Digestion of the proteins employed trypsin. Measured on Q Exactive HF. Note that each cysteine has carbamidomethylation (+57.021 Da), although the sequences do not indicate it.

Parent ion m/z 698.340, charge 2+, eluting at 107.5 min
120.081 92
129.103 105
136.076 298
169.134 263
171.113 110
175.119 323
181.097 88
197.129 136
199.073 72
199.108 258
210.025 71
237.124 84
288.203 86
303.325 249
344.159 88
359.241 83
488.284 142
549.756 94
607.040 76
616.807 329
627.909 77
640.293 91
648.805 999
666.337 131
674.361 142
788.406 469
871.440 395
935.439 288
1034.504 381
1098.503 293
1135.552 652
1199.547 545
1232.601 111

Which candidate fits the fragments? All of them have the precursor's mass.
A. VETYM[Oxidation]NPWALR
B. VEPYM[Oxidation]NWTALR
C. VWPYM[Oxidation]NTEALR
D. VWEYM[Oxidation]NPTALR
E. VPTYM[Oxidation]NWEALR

Selected: E, VPTYM[Oxidation]NWEALR. Totals of matched b and y ions: 4 for A, 4 for B, 5 for C, 4 for D and 12 for E.

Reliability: very strong, 99%
Peak labels: immonium Y (136.076) | a2 (169.134) | internal-PT-CO (171.113) | y1 (175.119) | internal-PT-H2O (181.097) | b2 (197.129) | internal-PT (199.108) | y2 (288.203) | y3 (359.241) | y4 (488.284) | y8²⁺ (549.756) | y10-CH4SO²⁺ (616.807) | y10-NH3²⁺ (640.293) | y10²⁺ (648.805) | prec-CH4SO²⁺ (666.337) | y5 (674.361) | y6 (788.406) | y7-CH4SO (871.440) | y7 (935.439) | y8-CH4SO (1034.504) | y8 (1098.503) | y9-CH4SO (1135.552) | y9 (1199.547) | y10-CH4SO (1232.601)